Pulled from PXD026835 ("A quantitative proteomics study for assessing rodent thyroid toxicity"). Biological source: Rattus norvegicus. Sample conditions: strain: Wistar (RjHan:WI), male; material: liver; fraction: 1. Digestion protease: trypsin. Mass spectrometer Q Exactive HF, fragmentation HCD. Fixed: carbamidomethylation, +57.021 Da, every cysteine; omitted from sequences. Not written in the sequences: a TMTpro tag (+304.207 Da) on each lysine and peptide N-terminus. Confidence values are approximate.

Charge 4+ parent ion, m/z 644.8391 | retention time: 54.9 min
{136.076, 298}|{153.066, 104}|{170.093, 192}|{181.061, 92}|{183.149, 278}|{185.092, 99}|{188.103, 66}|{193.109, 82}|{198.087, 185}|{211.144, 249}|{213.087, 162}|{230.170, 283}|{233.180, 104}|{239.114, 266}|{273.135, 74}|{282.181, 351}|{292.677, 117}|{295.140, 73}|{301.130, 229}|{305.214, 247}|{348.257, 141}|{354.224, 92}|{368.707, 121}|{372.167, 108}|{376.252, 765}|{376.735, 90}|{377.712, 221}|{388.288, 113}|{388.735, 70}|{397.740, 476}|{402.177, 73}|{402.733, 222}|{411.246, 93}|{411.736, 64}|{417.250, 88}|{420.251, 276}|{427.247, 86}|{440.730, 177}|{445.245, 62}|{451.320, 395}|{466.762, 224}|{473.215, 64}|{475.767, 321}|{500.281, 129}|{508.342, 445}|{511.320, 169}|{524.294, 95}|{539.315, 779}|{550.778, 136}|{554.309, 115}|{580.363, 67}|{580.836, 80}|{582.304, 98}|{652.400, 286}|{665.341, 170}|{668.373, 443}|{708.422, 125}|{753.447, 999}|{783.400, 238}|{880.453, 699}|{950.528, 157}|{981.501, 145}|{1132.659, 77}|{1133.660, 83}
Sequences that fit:
1. AYLM(+15.99)SQPLAYHTPDCGK (0.90)
Precursor mass error: +8.3 ppm; Intensity explained: 47%; Bond coverage: 9 of 16; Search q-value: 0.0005; Neutral mass: 2575.327 Da; Residues the ladder does not order: M4-H11
What each peak is: immonium Y (136.076), internal PLA (282.181), whole tag (305.214), a1 (348.257), internal AYH (372.167), b1 (376.252), internal YHT (402.177), y5++ (440.730), internal PLAY (445.245), y1 (451.320), internal AYHT (473.215), y2 (508.342), a2 (511.320), b2 (539.315), y7-H2O++ (550.778), internal PLAYH (582.304), b3 (652.400), y3 (668.373), y4 (783.400), y5 (880.453), b6-CH4SO (950.528), y6 (981.501)